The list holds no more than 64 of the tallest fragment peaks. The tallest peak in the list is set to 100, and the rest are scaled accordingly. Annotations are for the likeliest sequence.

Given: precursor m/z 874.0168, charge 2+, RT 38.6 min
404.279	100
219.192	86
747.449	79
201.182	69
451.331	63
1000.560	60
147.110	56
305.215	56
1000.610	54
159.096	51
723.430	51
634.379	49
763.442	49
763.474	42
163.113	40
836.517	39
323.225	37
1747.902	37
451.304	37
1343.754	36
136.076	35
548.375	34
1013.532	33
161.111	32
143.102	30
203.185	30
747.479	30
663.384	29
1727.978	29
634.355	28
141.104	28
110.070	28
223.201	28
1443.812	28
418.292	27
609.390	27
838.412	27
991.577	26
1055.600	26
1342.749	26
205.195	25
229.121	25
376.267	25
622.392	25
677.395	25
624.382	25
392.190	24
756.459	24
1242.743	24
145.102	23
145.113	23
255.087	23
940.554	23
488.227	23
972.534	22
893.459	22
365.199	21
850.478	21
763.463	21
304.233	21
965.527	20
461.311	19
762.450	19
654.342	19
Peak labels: 609.39 y3; 756.46 y4; 1000.56 y6; 1343.75 y9; 404.28 b1; 634.38 b3; 747.45 b4; 991.58 b6; 663.38 y9-H2O(2+); 305.22 tag ion
Rank 1: (itraq8)-VTELPFFASK(itraq8) (0.98)
Chemical formula: C69[13C]14H131N17[15N]2O21
Monoisotopic mass: 1746.0177 Da
Precursor error: +0.8 ppm
Bonds covered: 5 of 9
Neutral mass: 1746.019 Da
Specificity: one end was not made by the enzyme

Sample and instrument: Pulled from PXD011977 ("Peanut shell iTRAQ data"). Sample origin: Arachis hypogaea. Experimental condition: run type: fraction series; material: shell; extract: high-pH reversed-phase peptide fraction; itraq channels: mixed treatment conditions. The enzyme used for digestion was trypsin. The spectra were recorded on TripleTOF 5600.